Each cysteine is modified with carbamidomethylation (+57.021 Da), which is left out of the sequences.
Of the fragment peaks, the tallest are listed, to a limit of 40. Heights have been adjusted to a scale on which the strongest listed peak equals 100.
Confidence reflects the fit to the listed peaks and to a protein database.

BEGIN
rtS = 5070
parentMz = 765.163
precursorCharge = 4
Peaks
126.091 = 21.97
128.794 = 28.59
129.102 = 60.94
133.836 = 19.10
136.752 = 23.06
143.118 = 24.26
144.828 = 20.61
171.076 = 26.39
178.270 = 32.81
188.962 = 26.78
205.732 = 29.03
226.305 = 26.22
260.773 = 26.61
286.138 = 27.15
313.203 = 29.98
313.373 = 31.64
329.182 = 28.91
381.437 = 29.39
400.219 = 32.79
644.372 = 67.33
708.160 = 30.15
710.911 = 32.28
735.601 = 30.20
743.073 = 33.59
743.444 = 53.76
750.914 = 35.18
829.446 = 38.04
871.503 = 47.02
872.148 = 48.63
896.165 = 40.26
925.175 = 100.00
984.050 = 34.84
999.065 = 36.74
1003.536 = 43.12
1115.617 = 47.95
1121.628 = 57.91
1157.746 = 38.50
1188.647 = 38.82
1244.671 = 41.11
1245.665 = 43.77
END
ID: DGISALQMDIKIEGITKEIMQVALNQAK
ID confidence: 0.90
Calculated mass: 3056.6250 Da; Source protein: Polyribonucleotide nucleotidyltransferase (pnp, Q8X9M3); Organism: Escherichia coli
Peaks accounted for: y6 = 644.372 | y7 = 743.444 | y8 = 871.503 | y10 = 1115.617 | y11 = 1244.671 | y20(2+) = 1121.628 | y23(3+) = 872.148 | b3 = 286.138 | y1-18 = 129.102 | y3-17 = 329.182 | y18-17(2+) = 999.065 | int SALQ = 400.219 | y11 13C = 1245.665

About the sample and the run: The material is from Escherichia coli. Recorded for this sample: material: Fanconi anaemia monoubiquitin ligase complex; extract: SCX fractionation; fraction: SCX 25 to 28. enzyme=trypsin. Recorded on Q Exactive.